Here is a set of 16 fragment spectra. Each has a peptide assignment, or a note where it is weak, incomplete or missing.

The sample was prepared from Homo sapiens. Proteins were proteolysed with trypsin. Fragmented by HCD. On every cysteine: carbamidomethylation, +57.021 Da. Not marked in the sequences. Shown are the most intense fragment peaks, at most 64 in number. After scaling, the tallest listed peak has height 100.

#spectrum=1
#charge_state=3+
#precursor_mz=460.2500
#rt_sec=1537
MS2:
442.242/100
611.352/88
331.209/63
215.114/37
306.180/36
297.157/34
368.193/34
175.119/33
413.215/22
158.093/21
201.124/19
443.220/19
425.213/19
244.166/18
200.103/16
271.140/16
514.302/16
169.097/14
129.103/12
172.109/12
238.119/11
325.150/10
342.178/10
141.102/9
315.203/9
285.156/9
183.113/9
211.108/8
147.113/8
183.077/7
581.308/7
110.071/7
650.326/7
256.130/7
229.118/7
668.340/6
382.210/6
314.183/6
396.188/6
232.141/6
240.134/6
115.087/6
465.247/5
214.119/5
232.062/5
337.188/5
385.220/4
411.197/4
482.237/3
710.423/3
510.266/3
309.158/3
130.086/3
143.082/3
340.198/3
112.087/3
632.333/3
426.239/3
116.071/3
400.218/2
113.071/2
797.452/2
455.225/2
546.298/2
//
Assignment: AQAAAPASVPAQAPK picked at isotope +1 (0.90)
Mods: none
Elemental formula: C60H100N18O19
Matched intensity: 50%
Organism: Homo sapiens
Annotated peaks: 147.113 = y1 | 244.166 = y2 | 315.203 = y3 | 514.302 = y5 | 611.352 = y6 | 306.180 = y6^2+ | 710.423 = y7 | 797.452 = y8 | 200.103 = b2 | 271.140 = b3 | 342.178 = b4 | 413.215 = b5 | 510.266 = b6 | 581.308 = b7 | 668.340 = b8 | 129.103 = y1-H2O | 130.086 = y1-NH3 | 426.239 = y4-NH3 | 183.077 = b2-NH3 | 325.150 = b4-NH3 | 396.188 = b5-NH3 | 650.326 = b8-H2O | 172.109 = a2 | 314.183 = a4 | 385.220 = a5 | 214.119 = internal-AAA | 238.119 = internal-PAS-H2O | 240.134 = internal-AAP | 256.130 = internal-PAS | 297.157 = internal-PAQ | 368.193 = internal-PAQA | 465.247 = internal-PAQAP

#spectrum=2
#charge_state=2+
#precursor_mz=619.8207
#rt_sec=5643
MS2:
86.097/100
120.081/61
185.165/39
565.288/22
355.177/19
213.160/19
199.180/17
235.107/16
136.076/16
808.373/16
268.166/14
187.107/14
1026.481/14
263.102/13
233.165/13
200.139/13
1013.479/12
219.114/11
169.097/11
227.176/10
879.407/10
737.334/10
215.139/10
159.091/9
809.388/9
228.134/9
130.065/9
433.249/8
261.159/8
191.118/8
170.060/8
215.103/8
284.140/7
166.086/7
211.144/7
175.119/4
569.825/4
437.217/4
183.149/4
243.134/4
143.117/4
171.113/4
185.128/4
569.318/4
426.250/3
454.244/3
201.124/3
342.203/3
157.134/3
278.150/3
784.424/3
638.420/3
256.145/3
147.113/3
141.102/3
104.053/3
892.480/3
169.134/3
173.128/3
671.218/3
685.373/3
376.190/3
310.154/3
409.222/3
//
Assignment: IVFAAGN[Deamidated]FWGR (0.99)
Mods: deamidation on N7
Elemental formula: C60H83N15O14
Matched intensity: 52%
Organism: Homo sapiens
Annotated peaks: 175.119 = y1 | 565.288 = y4 | 737.334 = y6 | 808.373 = y7 | 879.407 = y8 | 1026.481 = y9 | 213.160 = b2 | 185.165 = a2 | 191.118 = internal-FA-CO | 219.114 = internal-FA | 235.107 = internal-N[Deamidated]F-CO | 263.102 = internal-N[Deamidated]F | 86.097 = imm. L/I | 120.081 = imm. F | 159.091 = imm. W

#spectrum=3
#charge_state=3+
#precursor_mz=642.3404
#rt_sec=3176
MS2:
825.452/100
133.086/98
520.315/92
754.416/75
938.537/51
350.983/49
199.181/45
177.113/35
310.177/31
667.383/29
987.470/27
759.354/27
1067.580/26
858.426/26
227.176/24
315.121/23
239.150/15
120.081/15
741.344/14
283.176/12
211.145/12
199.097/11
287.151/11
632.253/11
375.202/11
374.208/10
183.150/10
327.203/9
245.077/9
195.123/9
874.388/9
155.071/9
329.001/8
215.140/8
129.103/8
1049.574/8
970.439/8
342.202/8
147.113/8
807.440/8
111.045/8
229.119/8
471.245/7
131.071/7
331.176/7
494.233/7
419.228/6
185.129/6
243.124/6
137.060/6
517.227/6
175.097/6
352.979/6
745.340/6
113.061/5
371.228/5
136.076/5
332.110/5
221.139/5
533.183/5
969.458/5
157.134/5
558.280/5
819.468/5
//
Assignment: IIDQ[Deamidated]SSNVEIASFPIYK (0.95); alternatively IIDQSSN[Deamidated]VEIASFPIYK (0.05)
Positional isomers that this scan does not fully resolve.
Mods: deamidation on Q4
Elemental formula: C88H137N19O29
Matched intensity: 63%
Organism: Homo sapiens
Annotated peaks, assuming the first: 147.113 = y1 | 310.177 = y2 | 520.315 = y4 | 667.383 = y5 | 754.416 = y6 | 825.452 = y7 | 938.537 = y8 | 1067.580 = y9 | 227.176 = b2 | 342.202 = b3 | 471.245 = b4 | 558.280 = b5 | 759.354 = b7 | 858.426 = b8 | 987.470 = b9 | 129.103 = y1-H2O | 807.440 = y7-H2O | 1049.574 = y9-H2O | 741.344 = b7-H2O | 969.458 = b9-H2O | 970.439 = b9-NH3 | 199.181 = a2 | 157.134 = internal-IA-CO | 183.150 = internal-PI-CO | 185.129 = internal-IA | 211.145 = internal-PI | 229.119 = internal-ID | 245.077 = internal-DQ[Deamidated] | 332.110 = internal-DQ[Deamidated]S | 374.208 = internal-PIY | 419.228 = internal-IASF | 120.081 = imm. F | 136.076 = imm. Y

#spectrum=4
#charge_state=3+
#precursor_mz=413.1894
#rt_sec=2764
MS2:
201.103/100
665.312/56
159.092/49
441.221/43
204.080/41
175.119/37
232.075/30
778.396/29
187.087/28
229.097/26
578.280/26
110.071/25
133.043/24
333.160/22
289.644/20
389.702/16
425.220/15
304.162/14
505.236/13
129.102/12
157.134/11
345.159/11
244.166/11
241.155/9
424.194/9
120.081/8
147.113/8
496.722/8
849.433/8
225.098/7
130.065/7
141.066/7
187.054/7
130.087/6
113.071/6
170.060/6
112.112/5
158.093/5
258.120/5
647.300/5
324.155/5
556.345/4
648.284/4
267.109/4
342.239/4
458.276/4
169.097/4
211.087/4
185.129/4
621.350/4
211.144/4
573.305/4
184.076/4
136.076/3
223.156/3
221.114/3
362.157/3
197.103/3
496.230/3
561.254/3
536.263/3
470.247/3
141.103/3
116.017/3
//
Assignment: [Acetyl]-WCALSHHER (0.99)
Mods: acetylation on the N-terminus
Elemental formula: C53H76N18O15S
Matched intensity: 79%
Organism: Homo sapiens
Annotated peaks: 175.119 = y1 | 304.162 = y2 | 441.221 = y3 | 221.114 = y3^2+ | 578.280 = y4 | 289.644 = y4^2+ | 665.312 = y5 | 333.160 = y5^2+ | 778.396 = y6 | 389.702 = y6^2+ | 849.433 = y7 | 425.220 = y7^2+ | 505.236 = y8^2+ | 229.097 = b1 | 158.093 = y1-NH3 | 424.194 = y3-NH3 | 561.254 = y4-NH3 | 647.300 = y5-H2O | 648.284 = y5-NH3 | 324.155 = y5-H2O^2+ | 496.230 = y8-H2O^2+ | 496.722 = y8-NH3^2+ | 201.103 = a1 | 157.134 = internal-AL-CO | 185.129 = internal-AL | 197.103 = internal-SH-CO | 204.080 = internal-CA-CO | 225.098 = internal-SH | 232.075 = internal-CA | 267.109 = internal-HE | 345.159 = internal-CAL | 362.157 = internal-SHH | 110.071 = imm. H | 133.043 = imm. C(cam) | 159.092 = imm. W

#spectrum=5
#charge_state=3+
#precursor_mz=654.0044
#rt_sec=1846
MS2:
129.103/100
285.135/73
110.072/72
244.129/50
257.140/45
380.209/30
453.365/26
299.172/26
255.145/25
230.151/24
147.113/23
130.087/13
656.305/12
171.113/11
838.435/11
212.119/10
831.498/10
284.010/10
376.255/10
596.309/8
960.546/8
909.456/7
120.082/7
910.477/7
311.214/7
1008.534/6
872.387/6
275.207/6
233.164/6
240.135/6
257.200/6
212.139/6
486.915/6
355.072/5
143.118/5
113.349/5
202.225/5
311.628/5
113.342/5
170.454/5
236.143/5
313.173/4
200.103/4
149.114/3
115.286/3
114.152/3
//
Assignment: HFLEESEKEDLNITKK (0.99)
Mods: none
Elemental formula: C86H138N22O30
Matched intensity: 63%
Organism: Homo sapiens
Annotated peaks: 147.113 = y1 | 275.207 = y2 | 376.255 = y3 | 831.498 = y7 | 960.546 = y8 | 838.435 = y14^2+ | 285.135 = b2 | 656.305 = b5 | 872.387 = b7 | 129.103 = y1-H2O | 130.087 = y1-NH3 | 257.200 = y2-H2O | 380.209 = b3-H2O | 257.140 = a2 | 212.139 = internal-TK-H2O | 230.151 = internal-TK | 110.072 = imm. H | 120.082 = imm. F

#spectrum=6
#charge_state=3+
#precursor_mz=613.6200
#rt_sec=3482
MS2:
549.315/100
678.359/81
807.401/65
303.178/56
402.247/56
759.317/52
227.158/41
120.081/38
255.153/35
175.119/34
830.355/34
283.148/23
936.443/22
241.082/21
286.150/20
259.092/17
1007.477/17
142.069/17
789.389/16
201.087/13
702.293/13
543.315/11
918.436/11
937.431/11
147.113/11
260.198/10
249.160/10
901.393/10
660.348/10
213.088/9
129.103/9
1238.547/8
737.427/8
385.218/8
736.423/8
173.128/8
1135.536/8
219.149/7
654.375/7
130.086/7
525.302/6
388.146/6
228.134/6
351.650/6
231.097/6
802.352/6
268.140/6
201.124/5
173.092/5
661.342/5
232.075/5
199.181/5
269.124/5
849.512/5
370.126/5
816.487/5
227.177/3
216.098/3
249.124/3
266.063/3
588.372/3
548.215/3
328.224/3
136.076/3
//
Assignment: LLTSQCGAAEEEFVQR picked at isotope +1 (0.85)
Mods: only the fixed ones
Elemental formula: C77H124N22O28S
Matched intensity: 61%
Organism: Homo sapiens
Annotated peaks: 175.119 = y1 | 303.178 = y2 | 402.247 = y3 | 549.315 = y4 | 678.359 = y5 | 807.401 = y6 | 936.443 = y7 | 1007.477 = y8 | 1135.536 = y10 | 227.177 = b2 | 328.224 = b3 | 543.315 = b5 | 286.150 = y2-NH3 | 385.218 = y3-NH3 | 660.348 = y5-H2O | 789.389 = y6-H2O | 918.436 = y7-H2O | 525.302 = b5-H2O | 199.181 = a2 | 173.092 = internal-AE-CO | 201.087 = internal-AE | 216.098 = internal-SQ | 228.134 = internal-VQ | 231.097 = internal-EE-CO | 241.082 = internal-EE-H2O | 259.092 = internal-EE | 120.081 = imm. F

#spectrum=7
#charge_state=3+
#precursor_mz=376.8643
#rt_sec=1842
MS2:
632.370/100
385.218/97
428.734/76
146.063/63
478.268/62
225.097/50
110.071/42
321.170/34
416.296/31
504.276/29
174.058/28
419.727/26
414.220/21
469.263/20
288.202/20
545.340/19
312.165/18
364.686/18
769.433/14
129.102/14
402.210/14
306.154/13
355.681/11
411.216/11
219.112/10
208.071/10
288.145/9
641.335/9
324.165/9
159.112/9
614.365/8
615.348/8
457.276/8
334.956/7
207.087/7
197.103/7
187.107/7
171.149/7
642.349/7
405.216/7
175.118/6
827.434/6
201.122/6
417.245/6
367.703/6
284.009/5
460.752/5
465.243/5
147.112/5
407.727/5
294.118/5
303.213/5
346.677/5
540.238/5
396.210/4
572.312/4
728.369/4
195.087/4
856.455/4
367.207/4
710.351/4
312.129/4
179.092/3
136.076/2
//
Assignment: [Acetyl]-MVSHSELRK (0.99)
Mods: acetylation on the N-terminus
Elemental formula: C47H81N15O15S
Matched intensity: 69%
Organism: Homo sapiens
Annotated peaks: 147.112 = y1 | 303.213 = y2 | 416.296 = y3 | 545.340 = y4 | 632.370 = y5 | 769.433 = y6 | 385.218 = y6^2+ | 856.455 = y7 | 428.734 = y7^2+ | 478.268 = y8^2+ | 174.058 = b1 | 129.102 = y1-H2O | 614.365 = y5-H2O | 615.348 = y5-NH3 | 419.727 = y7-H2O^2+ | 469.263 = y8-H2O^2+ | 146.063 = a1 | 159.112 = internal-VS-CO | 187.107 = internal-VS | 197.103 = internal-SH-CO | 207.087 = internal-SH-H2O | 225.097 = internal-SH | 294.118 = internal-SHS-H2O | 306.154 = internal-VSH-H2O | 312.129 = internal-SHS | 324.165 = internal-VSH | 110.071 = imm. H

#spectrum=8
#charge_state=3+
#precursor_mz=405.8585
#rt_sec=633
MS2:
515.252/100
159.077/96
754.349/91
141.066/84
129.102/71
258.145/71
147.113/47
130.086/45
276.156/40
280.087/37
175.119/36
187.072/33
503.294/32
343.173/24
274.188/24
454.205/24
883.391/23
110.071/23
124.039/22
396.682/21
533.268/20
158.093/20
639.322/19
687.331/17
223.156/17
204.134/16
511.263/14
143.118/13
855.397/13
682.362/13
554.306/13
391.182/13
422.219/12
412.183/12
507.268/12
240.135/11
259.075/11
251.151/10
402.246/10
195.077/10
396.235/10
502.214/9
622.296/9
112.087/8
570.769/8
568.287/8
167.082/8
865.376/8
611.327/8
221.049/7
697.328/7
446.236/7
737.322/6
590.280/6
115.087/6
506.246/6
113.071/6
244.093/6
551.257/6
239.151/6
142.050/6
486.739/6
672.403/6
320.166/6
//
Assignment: GEGERPAQN[Deamidated]EK (0.99)
Mods: deamidation on N9
Elemental formula: C48H78N16O21
Matched intensity: 46%
Organism: Homo sapiens
Annotated peaks: 147.113 = y1 | 276.156 = y2 | 391.182 = y3 | 590.280 = y5 | 687.331 = y6 | 422.219 = y7^2+ | 486.739 = y8^2+ | 515.252 = y9^2+ | 187.072 = b2 | 244.093 = b3 | 697.328 = b7 | 129.102 = y1-H2O | 130.086 = y1-NH3 | 258.145 = y2-H2O | 502.214 = y4-NH3 | 506.246 = y9-H2O^2+ | 570.769 = y10-H2O^2+ | 159.077 = a2 | 343.173 = internal-GER | 412.183 = internal-PAQN[Deamidated] | 112.087 = imm. R-NH3

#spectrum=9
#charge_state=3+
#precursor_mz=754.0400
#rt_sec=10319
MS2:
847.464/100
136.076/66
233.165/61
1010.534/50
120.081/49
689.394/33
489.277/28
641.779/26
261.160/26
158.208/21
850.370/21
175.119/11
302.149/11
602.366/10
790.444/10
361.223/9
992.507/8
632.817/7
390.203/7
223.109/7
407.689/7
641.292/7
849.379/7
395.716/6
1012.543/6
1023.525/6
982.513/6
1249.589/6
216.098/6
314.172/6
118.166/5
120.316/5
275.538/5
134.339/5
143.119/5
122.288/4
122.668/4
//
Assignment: FIEAGQFNDNLYGTSIQSVR picked at isotope +1 (0.65); alternatively FIEAGQFN[Deamidated]DNLYGTSIQSVR (0.10); alternatively FIEAGQFNDN[Deamidated]LYGTSIQSVR (0.10); alternatively FIEAGQ[Deamidated]FNDNLYGTSIQSVR (0.05)
Organism: Homo sapiens
Annotated peaks, assuming the first: 175.119 = y1 | 361.223 = y3 | 489.277 = y4 | 602.366 = y5 | 689.394 = y6 | 790.444 = y7 | 847.464 = y8 | 1010.534 = y9 | 261.160 = b2 | 390.203 = b3 | 1249.589 = b11 | 992.507 = y9-H2O | 233.165 = a2 | 216.098 = internal-QS | 314.172 = internal-IEA | 120.081 = imm. F | 136.076 = imm. Y

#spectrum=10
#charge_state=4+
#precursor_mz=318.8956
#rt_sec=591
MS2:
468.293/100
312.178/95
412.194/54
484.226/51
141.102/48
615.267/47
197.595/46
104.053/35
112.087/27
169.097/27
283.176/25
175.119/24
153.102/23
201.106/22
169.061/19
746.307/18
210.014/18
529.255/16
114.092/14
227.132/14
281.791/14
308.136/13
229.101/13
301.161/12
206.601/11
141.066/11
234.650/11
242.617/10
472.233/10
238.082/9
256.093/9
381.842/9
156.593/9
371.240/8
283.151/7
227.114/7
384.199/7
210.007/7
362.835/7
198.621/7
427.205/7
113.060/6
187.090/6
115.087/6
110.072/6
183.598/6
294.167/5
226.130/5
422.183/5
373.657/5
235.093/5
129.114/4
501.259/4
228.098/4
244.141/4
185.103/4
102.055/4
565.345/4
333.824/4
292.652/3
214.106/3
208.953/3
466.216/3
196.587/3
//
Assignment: EGSRPMMGDHR (0.99)
Mods: none
Elemental formula: C49H81N19O17S2
Matched intensity: 56%
Organism: Homo sapiens
Annotated peaks: 175.119 = y1 | 312.178 = y2 | 156.593 = y2^2+ | 427.205 = y3 | 214.106 = y3^2+ | 484.226 = y4 | 242.617 = y4^2+ | 615.267 = y5 | 308.136 = y5^2+ | 746.307 = y6 | 373.657 = y6^2+ | 422.183 = y7^2+ | 281.791 = y7^3+ | 333.824 = y8^3+ | 362.835 = y9^3+ | 381.842 = y10^3+ | 294.167 = y2-H2O | 466.216 = y4-H2O | 169.061 = b2-H2O | 256.093 = b3-H2O | 412.194 = b4-H2O | 206.601 = b4-H2O^2+ | 102.055 = a1 | 201.106 = internal-PM-CO | 226.130 = internal-SR-H2O | 229.101 = internal-PM | 244.141 = internal-SR | 283.151 = internal-GSR-H2O | 301.161 = internal-GSR | 472.233 = internal-SRPM | 104.053 = imm. M | 110.072 = imm. H | 112.087 = imm. R-NH3 | 129.114 = imm. R

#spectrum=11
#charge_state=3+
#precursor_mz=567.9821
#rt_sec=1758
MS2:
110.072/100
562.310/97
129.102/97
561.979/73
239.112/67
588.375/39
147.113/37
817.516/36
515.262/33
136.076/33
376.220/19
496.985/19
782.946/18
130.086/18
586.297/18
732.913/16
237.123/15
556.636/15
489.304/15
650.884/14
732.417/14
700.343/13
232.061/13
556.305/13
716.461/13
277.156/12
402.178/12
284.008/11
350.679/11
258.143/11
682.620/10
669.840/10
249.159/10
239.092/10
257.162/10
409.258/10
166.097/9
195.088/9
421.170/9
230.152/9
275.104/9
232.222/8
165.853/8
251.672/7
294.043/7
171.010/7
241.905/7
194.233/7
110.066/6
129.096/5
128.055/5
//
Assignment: HTYLANGQTKVLTQK (0.99)
Mods: none
Elemental formula: C75H124N22O23
Matched intensity: 80%
Organism: Homo sapiens
Annotated peaks: 147.113 = y1 | 376.220 = y3 | 489.304 = y4 | 588.375 = y5 | 716.461 = y6 | 817.516 = y7 | 409.258 = y7^2+ | 650.884 = y12^2+ | 732.417 = y13^2+ | 782.946 = y14^2+ | 239.112 = b2 | 402.178 = b3 | 515.262 = b4 | 586.297 = b5 | 700.343 = b6 | 350.679 = b6^2+ | 129.102 = y1-H2O | 130.086 = y1-NH3 | 257.162 = y2-H2O | 258.143 = y2-NH3 | 561.979 = precursor-H2O^3+ | 562.310 = precursor-NH3^3+ | 230.152 = internal-TK | 249.159 = internal-YL-CO | 277.156 = internal-YL | 110.072 = imm. H | 136.076 = imm. Y | 732.913 = y13^2+ isotope

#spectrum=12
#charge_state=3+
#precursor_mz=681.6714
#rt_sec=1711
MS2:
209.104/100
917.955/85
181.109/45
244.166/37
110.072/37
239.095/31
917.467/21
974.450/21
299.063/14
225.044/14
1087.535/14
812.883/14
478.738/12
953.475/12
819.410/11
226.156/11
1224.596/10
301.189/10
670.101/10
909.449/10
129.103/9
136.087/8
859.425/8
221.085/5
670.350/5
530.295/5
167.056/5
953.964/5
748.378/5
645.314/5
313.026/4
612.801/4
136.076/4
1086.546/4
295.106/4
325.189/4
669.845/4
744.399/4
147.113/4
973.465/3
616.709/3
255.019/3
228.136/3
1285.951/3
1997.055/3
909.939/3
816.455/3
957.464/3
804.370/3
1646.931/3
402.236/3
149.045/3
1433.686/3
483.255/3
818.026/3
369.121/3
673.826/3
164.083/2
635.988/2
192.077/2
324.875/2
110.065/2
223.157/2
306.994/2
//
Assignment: HAPINSAQHLDN[Deamidated]VDQTGPK (0.99)
Mods: deamidation on N12
Elemental formula: C86H135N27O31
Matched intensity: 71%
Organism: Homo sapiens
Annotated peaks: 147.113 = y1 | 244.166 = y2 | 301.189 = y3 | 402.236 = y4 | 530.295 = y5 | 645.314 = y6 | 744.399 = y7 | 859.425 = y8 | 974.450 = y9 | 1087.535 = y10 | 1224.596 = y11 | 612.801 = y11^2+ | 812.883 = y15^2+ | 917.955 = y17^2+ | 953.475 = y18^2+ | 635.988 = y18^3+ | 209.104 = b2 | 819.410 = b8 | 478.738 = b9^2+ | 129.103 = y1-H2O | 226.156 = y2-H2O | 804.370 = y15-NH3^2+ | 909.449 = y17-NH3^2+ | 181.109 = a2 | 228.136 = internal-IN | 325.189 = internal-PIN | 483.255 = internal-PINSA | 110.072 = imm. H

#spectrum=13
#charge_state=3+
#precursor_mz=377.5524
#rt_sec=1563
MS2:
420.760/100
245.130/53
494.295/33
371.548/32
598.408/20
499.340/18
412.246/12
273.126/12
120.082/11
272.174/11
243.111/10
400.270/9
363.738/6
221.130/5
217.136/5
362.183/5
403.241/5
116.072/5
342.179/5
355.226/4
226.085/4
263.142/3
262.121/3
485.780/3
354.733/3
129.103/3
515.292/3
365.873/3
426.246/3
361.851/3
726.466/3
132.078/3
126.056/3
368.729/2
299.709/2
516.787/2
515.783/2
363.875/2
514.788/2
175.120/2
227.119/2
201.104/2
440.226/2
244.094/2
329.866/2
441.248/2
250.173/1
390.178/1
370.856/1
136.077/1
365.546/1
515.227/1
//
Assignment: [Acetyl]-TFNQVVKPR (0.99)
Mods: acetylation on the N-terminus
Elemental formula: C51H83N15O14
Matched intensity: 72%
Organism: Homo sapiens
Annotated peaks: 175.120 = y1 | 272.174 = y2 | 400.270 = y3 | 499.340 = y4 | 250.173 = y4^2+ | 598.408 = y5 | 299.709 = y5^2+ | 726.466 = y6 | 363.738 = y6^2+ | 420.760 = y7^2+ | 494.295 = y8^2+ | 329.866 = y8^3+ | 355.226 = y6-NH3^2+ | 412.246 = y7-NH3^2+ | 485.780 = y8-NH3^2+ | 273.126 = b2-H2O | 515.227 = b4-H2O | 116.072 = a1 | 263.142 = a2 | 371.548 = precursor-H2O^3+ | 243.111 = internal-NQ | 262.121 = internal-FN | 342.179 = internal-NQV | 390.178 = internal-FNQ | 441.248 = internal-NQVV | 120.082 = imm. F

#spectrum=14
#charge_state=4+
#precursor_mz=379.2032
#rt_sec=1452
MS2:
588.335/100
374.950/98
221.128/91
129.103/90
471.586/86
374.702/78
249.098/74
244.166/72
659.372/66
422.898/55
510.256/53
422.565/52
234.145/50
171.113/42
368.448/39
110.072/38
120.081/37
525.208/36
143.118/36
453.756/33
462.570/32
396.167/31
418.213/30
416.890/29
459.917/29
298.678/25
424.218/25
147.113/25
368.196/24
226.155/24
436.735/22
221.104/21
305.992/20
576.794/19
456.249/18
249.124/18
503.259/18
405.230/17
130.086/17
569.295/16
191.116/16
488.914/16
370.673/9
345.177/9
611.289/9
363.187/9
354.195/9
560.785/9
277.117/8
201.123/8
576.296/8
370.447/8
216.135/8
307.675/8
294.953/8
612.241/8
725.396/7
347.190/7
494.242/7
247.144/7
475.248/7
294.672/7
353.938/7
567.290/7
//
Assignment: TFKQHFESKHPK (0.99)
Mods: none
Elemental formula: C70H104N20O18
Matched intensity: 49%
Organism: Homo sapiens
Annotated peaks: 147.113 = y1 | 244.166 = y2 | 191.116 = y3^2+ | 298.678 = y5^2+ | 725.396 = y6 | 436.735 = y7^2+ | 569.295 = y9^2+ | 422.565 = y10^3+ | 471.586 = y11^3+ | 249.124 = b2 | 567.290 = b9^2+ | 424.218 = b10^3+ | 129.103 = y1-H2O | 130.086 = y1-NH3 | 226.155 = y2-H2O | 354.195 = y6-H2O^2+ | 560.785 = y9-NH3^2+ | 494.242 = b8-H2O^2+ | 221.128 = a2 | 374.702 = precursor-H2O^4+ | 374.950 = precursor-NH3^4+ | 345.177 = internal-ESK | 110.072 = imm. H | 120.081 = imm. F | 422.898 = y10^3+ isotope

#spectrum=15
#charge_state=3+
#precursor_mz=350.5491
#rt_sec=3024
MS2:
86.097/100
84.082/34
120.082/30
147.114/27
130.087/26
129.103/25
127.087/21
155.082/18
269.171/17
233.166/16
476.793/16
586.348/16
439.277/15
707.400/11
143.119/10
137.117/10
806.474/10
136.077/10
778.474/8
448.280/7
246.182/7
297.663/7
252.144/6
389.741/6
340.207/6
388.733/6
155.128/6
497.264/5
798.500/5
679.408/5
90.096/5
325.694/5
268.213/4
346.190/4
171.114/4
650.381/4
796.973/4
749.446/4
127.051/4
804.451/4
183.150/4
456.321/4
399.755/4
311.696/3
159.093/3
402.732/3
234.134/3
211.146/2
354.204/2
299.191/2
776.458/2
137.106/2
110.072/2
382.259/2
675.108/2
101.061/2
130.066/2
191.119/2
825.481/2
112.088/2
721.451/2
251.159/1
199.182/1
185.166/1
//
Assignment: PGPWRPLVK (0.99)
Mods: none
Elemental formula: C51H80N14O10
Matched intensity: 59%
Organism: Homo sapiens
Annotated peaks: 147.114 = y1 | 246.182 = y2 | 456.321 = y4 | 798.500 = y6 | 399.755 = y6^2+ | 448.280 = y7^2+ | 299.191 = y7^3+ | 476.793 = y8^2+ | 155.082 = b2 | 297.663 = b5^2+ | 346.190 = b6^2+ | 804.451 = b7 | 402.732 = b7^2+ | 129.103 = y1-H2O | 130.087 = y1-NH3 | 127.087 = a2 | 776.458 = a7 | 183.150 = internal-PL-CO | 211.146 = internal-PL | 497.264 = internal-GPWR | 650.381 = internal-PWRPL | 749.446 = internal-PWRPLV | 84.082 = imm. K-NH3 | 86.097 = imm. L/I | 112.088 = imm. R-NH3 | 159.093 = imm. W

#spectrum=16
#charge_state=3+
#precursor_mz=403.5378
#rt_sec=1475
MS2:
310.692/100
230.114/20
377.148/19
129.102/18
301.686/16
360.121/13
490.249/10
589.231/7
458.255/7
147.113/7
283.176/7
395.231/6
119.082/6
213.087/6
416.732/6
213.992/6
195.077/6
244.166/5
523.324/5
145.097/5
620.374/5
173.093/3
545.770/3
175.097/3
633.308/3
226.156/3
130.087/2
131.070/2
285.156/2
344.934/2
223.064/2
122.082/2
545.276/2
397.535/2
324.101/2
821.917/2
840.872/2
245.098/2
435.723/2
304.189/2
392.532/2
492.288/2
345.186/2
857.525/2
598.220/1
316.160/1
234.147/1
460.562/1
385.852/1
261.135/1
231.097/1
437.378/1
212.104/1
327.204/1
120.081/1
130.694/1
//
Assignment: TQM[Oxidation]PDPKTFK (0.99)
Mods: oxidation on M3
Elemental formula: C53H85N13O17S
Matched intensity: 74%
Organism: Homo sapiens
Annotated peaks: 147.113 = y1 | 395.231 = y3 | 523.324 = y4 | 620.374 = y5 | 310.692 = y5^2+ | 416.732 = y7^2+ | 490.249 = y8^2+ | 230.114 = b2 | 377.148 = b3 | 589.231 = b5 | 129.102 = y1-H2O | 130.087 = y1-NH3 | 301.686 = y5-H2O^2+ | 545.276 = y9-H2O^2+ | 545.770 = y9-NH3^2+ | 212.104 = b2-H2O | 213.087 = b2-NH3 | 360.121 = b3-NH3 | 397.535 = precursor-H2O^3+ | 226.156 = internal-PK | 245.098 = internal-M[Oxidation]P | 327.204 = internal-PKT | 120.081 = imm. F